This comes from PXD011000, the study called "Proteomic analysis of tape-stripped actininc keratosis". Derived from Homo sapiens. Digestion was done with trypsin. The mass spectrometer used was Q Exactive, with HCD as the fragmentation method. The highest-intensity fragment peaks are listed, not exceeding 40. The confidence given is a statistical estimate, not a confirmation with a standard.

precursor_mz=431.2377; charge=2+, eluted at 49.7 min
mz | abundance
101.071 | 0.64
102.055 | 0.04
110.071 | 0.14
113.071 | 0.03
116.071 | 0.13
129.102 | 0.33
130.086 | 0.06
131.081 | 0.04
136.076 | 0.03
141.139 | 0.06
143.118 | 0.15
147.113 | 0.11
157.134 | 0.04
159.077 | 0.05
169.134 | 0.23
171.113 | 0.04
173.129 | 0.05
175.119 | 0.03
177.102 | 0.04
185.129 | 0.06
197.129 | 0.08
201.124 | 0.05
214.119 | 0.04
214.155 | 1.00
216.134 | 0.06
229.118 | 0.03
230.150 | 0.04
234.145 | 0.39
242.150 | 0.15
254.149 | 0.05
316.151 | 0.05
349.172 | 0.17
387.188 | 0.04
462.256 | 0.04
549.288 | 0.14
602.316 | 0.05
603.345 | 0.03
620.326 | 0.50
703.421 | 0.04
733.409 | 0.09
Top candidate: [+57.0215]-ALASIDSK
Probability: 0.85
PTMs: carbamidomethylation on the N-terminus
Theoretical neutral mass: 860.4603 Da
Bonds covered: 7 of 7
From protein: Vinculin (VCL, P18206)
Protein positions: 269-276
Protein's organism: Homo sapiens
Peak assignments:
- a(1), 101.071
- y(1)-H2O, 129.102
- y(1)-NH3, 130.086
- int AS-CO, 131.081
- y(1), 147.113
- int LA-CO, 157.134
- int AS, 159.077
- int SI-CO, 173.129
- int LA, 185.129
- int SI, 201.124
- a(2), 214.155
- y(2)-H2O, 216.134
- int ID, 229.118
- y(2), 234.145
- b(2), 242.150
- int SID, 316.151
- y(3), 349.172
- int ASID, 387.188
- y(4), 462.256
- y(5), 549.288
- y(6)-H2O, 602.316
- y(6), 620.326
- y(7), 733.409